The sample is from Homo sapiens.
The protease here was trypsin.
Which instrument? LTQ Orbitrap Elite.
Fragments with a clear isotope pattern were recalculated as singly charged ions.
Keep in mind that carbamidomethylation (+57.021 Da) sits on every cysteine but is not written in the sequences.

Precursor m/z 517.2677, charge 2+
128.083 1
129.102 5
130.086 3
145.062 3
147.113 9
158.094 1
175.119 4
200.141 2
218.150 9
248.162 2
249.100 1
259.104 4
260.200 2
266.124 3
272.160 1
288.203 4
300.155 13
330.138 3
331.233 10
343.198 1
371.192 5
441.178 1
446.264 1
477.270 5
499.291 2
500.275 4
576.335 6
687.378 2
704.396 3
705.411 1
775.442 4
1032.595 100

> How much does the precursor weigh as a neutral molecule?
Using (m/z − 1.00728) × 2, the mass is 1032.521 Da.

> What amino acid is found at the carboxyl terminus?
K = lysine.

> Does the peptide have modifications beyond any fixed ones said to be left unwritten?
No, none.

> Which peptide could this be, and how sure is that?
#1 SGNAQVTQTK | almost certain

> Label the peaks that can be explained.
y_1-H2O+ 129.102 | y_1-NH3+ 130.086 | b_2+ 145.062 | y_1+ 147.113 | y_2+ 248.162 | b_3+ 259.104 | b_4+ 330.138 | b_5-NH3+ 441.178 | y_4+ 477.270 | y_5+ 576.335 | y_6-NH3+ 687.378 | y_6+ 704.396 | y_7+ 775.442

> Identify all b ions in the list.
b2, b3 and b4.

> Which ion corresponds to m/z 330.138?
Peak at m/z 330.138, assigned b_4+: the first 4 residues (SGNA), charge 1+.

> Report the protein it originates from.
ATP-dependent RNA helicase DDX1 (DDX1, Q92499), residues 272 to 281.

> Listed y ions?
y1, y2, y4, y5, y6 and y7.